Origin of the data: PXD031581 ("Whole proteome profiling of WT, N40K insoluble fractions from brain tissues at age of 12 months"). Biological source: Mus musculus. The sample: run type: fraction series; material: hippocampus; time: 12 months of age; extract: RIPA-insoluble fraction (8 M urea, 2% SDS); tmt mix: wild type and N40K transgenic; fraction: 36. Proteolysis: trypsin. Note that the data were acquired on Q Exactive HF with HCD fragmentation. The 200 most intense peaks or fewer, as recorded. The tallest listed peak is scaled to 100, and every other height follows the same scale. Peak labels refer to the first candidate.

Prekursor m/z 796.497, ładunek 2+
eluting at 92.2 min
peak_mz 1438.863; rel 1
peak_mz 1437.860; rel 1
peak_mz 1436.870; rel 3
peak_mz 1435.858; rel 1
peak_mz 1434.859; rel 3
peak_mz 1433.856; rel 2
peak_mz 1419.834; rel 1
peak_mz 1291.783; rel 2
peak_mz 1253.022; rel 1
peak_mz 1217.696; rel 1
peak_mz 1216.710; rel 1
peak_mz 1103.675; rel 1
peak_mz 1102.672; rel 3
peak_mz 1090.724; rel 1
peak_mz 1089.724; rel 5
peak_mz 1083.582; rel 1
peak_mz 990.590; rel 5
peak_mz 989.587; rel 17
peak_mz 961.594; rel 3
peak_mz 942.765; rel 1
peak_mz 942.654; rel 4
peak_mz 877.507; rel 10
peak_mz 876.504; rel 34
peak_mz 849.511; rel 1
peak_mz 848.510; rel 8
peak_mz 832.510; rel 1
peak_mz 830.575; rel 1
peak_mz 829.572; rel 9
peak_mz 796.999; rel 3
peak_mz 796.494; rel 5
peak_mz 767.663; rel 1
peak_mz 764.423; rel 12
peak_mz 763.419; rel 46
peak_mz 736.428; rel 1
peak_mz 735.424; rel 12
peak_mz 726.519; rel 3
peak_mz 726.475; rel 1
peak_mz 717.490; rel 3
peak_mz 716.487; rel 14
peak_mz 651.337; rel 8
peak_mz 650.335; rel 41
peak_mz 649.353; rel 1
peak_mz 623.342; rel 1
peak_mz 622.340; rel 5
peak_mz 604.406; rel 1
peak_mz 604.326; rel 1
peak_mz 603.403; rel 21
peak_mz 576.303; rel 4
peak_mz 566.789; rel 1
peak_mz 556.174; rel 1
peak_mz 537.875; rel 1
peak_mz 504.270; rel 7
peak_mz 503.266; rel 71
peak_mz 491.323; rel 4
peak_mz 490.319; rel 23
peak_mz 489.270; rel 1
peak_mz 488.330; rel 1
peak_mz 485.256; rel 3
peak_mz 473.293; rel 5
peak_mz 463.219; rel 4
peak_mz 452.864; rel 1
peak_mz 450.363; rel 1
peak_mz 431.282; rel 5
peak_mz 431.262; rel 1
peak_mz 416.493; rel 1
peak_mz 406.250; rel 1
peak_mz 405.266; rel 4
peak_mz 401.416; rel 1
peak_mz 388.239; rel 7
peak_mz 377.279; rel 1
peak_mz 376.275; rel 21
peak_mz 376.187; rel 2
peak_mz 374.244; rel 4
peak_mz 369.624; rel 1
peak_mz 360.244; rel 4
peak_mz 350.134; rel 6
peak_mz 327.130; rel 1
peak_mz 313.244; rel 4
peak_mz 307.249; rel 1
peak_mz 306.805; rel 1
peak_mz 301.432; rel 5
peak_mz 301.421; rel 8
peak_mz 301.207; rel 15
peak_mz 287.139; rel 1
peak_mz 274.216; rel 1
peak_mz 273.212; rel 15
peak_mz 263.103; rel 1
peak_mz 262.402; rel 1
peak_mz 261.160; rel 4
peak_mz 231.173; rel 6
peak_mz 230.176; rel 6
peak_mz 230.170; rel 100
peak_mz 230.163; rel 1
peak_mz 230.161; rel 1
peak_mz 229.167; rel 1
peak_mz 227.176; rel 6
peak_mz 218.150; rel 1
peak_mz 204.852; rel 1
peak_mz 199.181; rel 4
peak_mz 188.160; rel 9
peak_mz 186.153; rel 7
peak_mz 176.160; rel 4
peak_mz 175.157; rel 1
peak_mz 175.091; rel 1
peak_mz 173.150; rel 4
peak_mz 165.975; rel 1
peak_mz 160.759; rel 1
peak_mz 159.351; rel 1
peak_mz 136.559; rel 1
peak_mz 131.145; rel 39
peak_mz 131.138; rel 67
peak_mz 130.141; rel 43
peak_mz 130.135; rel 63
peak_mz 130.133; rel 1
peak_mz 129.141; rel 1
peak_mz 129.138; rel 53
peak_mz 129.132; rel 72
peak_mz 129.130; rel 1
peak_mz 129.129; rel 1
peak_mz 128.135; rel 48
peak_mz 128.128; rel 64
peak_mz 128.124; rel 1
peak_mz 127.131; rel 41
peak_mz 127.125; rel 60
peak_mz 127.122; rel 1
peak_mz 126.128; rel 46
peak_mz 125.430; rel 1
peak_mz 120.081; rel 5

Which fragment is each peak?
- 376.275: y1+
- 490.319: y2+
- 603.403: y3+
- 716.487: y4+
- 829.572: y5+
- 942.654: y6+
- 1089.724: y7+
- 1291.783: y9+
- 301.207: b1+
- 388.239: b2+
- 503.266: b3+
- 650.335: b4+
- 763.419: b5+
- 876.504: b6+
- 989.587: b7+
- 1102.672: b8+
- 1216.710: b9+
- 473.293: y2-NH3+
- 485.256: b3-H2O+
- 273.212: a1+
- 360.244: a2+
- 622.340: a4+
- 735.424: a5+
- 848.510: a6+
- 961.594: a7+
- 796.494: precursor++
- 199.181: int(LL-CO)
- 227.176: int(LL)
- 261.160: int(FL)
- 263.103: int(DF)
- 350.134: int(SDF)
- 374.244: int(FLL)
- 376.187: int(DFL)
- 463.219: int(SDFL)
- 489.270: int(DFLL)
- 120.081: imm F
- 230.170: tag ion
- 126.128: tag reporter
- 127.122: tag reporter
- 127.125: tag reporter
- 127.131: tag reporter
- 128.124: tag reporter
- 128.128: tag reporter
- 128.135: tag reporter
- 129.129: tag reporter
- 129.130: tag reporter
- 129.132: tag reporter
- 129.138: tag reporter
- 129.141: tag reporter
- 130.133: tag reporter
- 130.135: tag reporter
- 130.141: tag reporter
- 131.138: tag reporter
- 131.145: tag reporter
- 231.173: tag ion isotope
- 274.216: a1+ isotope
- 377.279: y1+ isotope
- 491.323: y2+ isotope
- 504.270: b3+ isotope
- 604.406: y3+ isotope
- 623.342: a4+ isotope
- 651.337: b4+ isotope
- 717.490: y4+ isotope
- 736.428: a5+ isotope
- 764.423: b5+ isotope
- 796.999: precursor++ isotope
- 830.575: y5+ isotope
- 849.511: a6+ isotope
- 877.507: b6+ isotope
- 990.590: b7+ isotope
- 1090.724: y7+ isotope
- 1103.675: b8+ isotope

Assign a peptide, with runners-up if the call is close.
[+229.1629]-ASDFLLLLNK[+229.1629]
Conf.: 0.99
Runners-up: nothing close